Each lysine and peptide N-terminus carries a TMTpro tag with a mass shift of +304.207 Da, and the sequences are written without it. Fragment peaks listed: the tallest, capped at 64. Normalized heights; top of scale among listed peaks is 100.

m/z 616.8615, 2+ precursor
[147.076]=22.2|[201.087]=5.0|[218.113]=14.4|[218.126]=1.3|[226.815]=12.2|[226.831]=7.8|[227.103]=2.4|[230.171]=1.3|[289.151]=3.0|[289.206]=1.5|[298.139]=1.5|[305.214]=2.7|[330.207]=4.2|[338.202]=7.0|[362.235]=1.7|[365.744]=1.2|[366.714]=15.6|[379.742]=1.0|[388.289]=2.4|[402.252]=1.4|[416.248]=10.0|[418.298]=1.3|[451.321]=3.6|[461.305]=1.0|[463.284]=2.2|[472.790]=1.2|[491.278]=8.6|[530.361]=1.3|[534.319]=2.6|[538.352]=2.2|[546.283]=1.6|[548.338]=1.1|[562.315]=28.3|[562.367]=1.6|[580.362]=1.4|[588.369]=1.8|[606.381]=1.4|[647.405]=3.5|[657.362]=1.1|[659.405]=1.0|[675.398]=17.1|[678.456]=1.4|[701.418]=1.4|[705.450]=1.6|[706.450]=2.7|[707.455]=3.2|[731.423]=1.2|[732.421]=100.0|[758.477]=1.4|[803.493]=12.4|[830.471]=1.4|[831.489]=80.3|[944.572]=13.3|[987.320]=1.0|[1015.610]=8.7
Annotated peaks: 147.076 (y1); 201.087 (y2-NH3); 218.113 (y2); 289.151 (y3); 305.214 (intact tag); 362.235 (b1); 463.284 (a2); 491.278 (b2); 534.319 (a3); 562.315 (b3); 647.405 (a4); 675.398 (b4); 732.421 (b5); 803.493 (a6); 831.489 (b6); 944.572 (b7); 1015.610 (b8)
Match: GEAIGVIAAQ
Match confidence: confident
Other possibilities: none
Modified residues: only the fixed ones | Theoretical neutral mass: 1231.7097 Da | Error: -1.0 ppm | Cleavages seen: 9 of 9 | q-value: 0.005 | Measured neutral mass: 1231.708 Da | Termini: one end was not made by the enzyme

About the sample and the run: For digestion, trypsin was used. MS/MS acquired on Orbitrap Fusion Lumos.